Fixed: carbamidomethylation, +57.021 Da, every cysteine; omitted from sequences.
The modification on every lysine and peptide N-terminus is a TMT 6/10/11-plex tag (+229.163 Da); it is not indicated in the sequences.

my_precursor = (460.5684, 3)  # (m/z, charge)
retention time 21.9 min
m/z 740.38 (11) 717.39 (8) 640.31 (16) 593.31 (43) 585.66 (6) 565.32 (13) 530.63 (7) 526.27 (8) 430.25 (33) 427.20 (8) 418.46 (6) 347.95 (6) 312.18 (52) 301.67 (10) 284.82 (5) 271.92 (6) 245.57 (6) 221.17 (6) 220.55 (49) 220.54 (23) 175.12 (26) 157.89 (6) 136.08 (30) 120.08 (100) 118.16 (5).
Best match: AEYFNVDHR
Conf.: near certain, 99%
Other candidates: -
Modified residues: only the fixed ones
Elemental formula: C59[13C]4H91N16[15N]O18
Precursor mass error: +0.1 ppm
Explained intensity: 69%
Backbone bonds with an ion: 7 of 8
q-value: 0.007
Observed mass: 1378.683 Da
Order not shown by the fragments: A1-E2
Peak labels: imm(F) at 120.08, imm(Y) at 136.08, y1 at 175.12, y2 at 312.18, y3 at 427.20, b2 at 430.25, y4 at 526.27, a3 at 565.32, b3 at 593.31, y5 at 640.31, b4 at 740.38

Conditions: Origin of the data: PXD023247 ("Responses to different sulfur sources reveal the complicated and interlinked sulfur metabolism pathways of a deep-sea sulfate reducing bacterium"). The biological material was derived from Oceanidesulfovibrio marinus. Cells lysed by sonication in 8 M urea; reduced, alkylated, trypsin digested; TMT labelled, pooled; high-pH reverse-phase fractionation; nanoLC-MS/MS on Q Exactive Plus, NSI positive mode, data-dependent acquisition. Experimental condition: run type: fraction series; strain: CS1; material: cells. The digesting enzyme was trypsin. MS instrument: Q Exactive Plus | fragmentation: HCD.